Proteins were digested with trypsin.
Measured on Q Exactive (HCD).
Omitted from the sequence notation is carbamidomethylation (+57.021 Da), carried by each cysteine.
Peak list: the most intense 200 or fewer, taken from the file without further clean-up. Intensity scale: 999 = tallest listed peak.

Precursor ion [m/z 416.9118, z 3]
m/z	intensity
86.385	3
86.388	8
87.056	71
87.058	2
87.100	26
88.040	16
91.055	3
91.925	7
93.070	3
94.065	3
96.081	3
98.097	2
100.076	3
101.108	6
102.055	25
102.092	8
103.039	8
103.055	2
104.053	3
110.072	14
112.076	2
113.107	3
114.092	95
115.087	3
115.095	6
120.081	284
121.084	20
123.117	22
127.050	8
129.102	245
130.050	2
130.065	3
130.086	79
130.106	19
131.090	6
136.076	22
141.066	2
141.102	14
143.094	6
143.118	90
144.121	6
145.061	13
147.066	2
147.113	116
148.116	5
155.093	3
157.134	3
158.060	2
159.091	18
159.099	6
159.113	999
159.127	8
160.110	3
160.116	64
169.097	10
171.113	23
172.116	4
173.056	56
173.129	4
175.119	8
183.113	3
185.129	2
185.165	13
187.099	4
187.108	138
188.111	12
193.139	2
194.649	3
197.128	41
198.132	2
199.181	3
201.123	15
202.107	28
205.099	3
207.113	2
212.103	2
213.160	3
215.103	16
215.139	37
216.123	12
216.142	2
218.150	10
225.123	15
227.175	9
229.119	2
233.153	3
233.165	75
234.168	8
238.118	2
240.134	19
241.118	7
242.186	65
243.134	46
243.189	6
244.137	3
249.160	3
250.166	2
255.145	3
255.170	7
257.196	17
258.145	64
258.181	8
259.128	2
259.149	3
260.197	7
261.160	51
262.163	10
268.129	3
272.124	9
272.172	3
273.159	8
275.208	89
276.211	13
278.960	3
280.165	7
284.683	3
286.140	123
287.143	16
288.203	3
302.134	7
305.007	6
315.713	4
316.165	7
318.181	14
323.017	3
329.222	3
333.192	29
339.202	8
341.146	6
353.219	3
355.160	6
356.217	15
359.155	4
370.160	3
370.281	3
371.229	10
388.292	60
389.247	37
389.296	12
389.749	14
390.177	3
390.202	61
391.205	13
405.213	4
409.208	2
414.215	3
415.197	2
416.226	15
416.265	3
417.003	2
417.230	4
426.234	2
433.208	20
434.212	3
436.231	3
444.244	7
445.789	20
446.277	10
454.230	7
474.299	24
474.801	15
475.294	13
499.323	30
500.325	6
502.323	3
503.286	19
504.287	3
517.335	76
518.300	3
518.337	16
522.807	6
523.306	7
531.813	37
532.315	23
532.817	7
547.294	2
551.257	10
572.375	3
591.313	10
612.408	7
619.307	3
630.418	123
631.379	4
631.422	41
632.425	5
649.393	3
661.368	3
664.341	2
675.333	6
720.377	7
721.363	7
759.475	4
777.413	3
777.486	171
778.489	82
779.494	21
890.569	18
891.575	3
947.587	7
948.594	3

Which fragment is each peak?
88.04 (immonium D) | 101.11 (immonium K) | 102.06 (immonium E) | 120.08 (immonium F) | 121.08 (immonium F isotope) | 129.10 (y1-H2O) | 130.09 (y1-NH3) | 131.09 (y1-NH3 isotope) | 143.12 (int GL-CO) | 144.12 (int GL-CO isotope) | 145.06 (int DG-CO) | 147.11 (y1) | 148.12 (y1 isotope) | 159.11 (a2) | 160.12 (a2 isotope) | 169.10 (b2-H2O) | 171.11 (int GL) | 172.12 (int GL isotope) | 173.06 (int DG) | 187.11 (b2) | 188.11 (b2 isotope) | 194.65 (y3²⁺) | 215.10 (int VD) | 215.14 (int LE-CO) | 216.14 (int LE-CO isotope) | 225.12 (int LE-H2O) | 233.17 (int LF-CO) | 234.17 (int LF-CO isotope) | 242.19 (int LK) | 243.13 (int LE) | 243.19 (int LK isotope) | 244.14 (int LE isotope) | 257.20 (y2-H2O) | 258.18 (y2-NH3) | 261.16 (int LF) | 262.16 (int LF isotope) | 272.12 (int VDG) | 275.21 (y2) | 276.21 (y2 isotope) | 286.14 (int DGL) | 287.14 (int DGL isotope) | 302.13 (b3) | 315.71 (y5²⁺) | 318.18 (int GLF) | 341.15 (b4-H2O) | 353.22 (int ELK-H2O) | 356.22 (int LEL) | 359.16 (b4) | 370.28 (y3-H2O) | 371.23 (int ELK) | 388.29 (y3) | 389.25 (y6²⁺) | 389.30 (y3 isotope) | 389.75 (y6²⁺ isotope) | 390.20 (int FLE) | 391.21 (int FLE isotope) | 433.21 (int DGLF) | 434.21 (int DGLF isotope) | 445.79 (y7²⁺) | 454.23 (b5-H2O) | 474.30 (y8²⁺) | 474.80 (y8²⁺ isotope) | 499.32 (y4-H2O) | 500.33 (y4-H2O isotope) | 503.29 (int LFLE) | 504.29 (int LFLE isotope) | 517.34 (y4) | 518.34 (y4 isotope) | 522.81 (y9-H2O²⁺) | 523.31 (y9-H2O²⁺ isotope) | 531.81 (y9²⁺) | 532.32 (y9²⁺ isotope) | 532.82 (y9²⁺ 2nd isotope) | 591.31 (a6) | 612.41 (y5-H2O) | 619.31 (b6) | 630.42 (y5) | 631.42 (y5 isotope) | 632.43 (y5 2nd isotope) | 759.48 (y6-H2O) | 777.49 (y6) | 778.49 (y6 isotope) | 779.49 (y6 2nd isotope) | 890.57 (y7) | 891.58 (y7 isotope) | 947.59 (y8) | 948.59 (y8 isotope)

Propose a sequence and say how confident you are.
SVDGLFLELKK
Probability: 0.99
Lower-ranked matches: n/a